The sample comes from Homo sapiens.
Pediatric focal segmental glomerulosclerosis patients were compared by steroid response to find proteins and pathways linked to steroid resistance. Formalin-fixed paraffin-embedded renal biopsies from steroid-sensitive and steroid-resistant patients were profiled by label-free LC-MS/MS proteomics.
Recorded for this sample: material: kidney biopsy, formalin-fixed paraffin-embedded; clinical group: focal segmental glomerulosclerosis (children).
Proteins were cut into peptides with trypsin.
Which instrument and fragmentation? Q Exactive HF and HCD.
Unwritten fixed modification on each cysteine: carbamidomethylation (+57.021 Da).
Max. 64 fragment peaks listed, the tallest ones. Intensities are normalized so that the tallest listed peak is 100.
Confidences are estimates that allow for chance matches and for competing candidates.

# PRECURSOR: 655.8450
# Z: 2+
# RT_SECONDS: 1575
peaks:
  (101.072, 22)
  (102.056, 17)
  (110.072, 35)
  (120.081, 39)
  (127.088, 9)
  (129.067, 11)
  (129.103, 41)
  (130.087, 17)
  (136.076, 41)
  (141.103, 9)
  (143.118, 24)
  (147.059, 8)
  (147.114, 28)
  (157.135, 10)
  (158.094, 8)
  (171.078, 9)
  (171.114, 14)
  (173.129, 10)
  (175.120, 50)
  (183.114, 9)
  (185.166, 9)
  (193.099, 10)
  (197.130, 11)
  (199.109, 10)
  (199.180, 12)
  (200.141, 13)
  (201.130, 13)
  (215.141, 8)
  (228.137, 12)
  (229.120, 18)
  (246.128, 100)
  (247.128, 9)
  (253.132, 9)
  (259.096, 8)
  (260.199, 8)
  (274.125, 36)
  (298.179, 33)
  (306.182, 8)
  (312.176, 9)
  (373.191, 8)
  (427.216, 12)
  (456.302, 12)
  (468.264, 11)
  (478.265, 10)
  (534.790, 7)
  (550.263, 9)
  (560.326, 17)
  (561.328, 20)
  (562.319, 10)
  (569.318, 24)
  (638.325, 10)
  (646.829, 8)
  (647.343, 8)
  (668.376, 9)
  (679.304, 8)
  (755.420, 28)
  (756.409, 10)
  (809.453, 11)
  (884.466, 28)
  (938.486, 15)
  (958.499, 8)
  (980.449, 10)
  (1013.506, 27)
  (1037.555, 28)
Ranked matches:
1. (+27.99)-GIVEESVTGVHR (likely, 80%)
Peaks accounted for:
y1: 175.120
imm H: 110.072
b3: 298.179
y7: 755.420
y8: 884.466
y9: 1013.506
y5: 569.318
imm E: 102.056
a2: 171.114
b4: 427.216
y4: 468.264
b2: 199.109
y6: 668.376
y2: 312.176
precursor-18^2: 646.829
y1-17: 158.094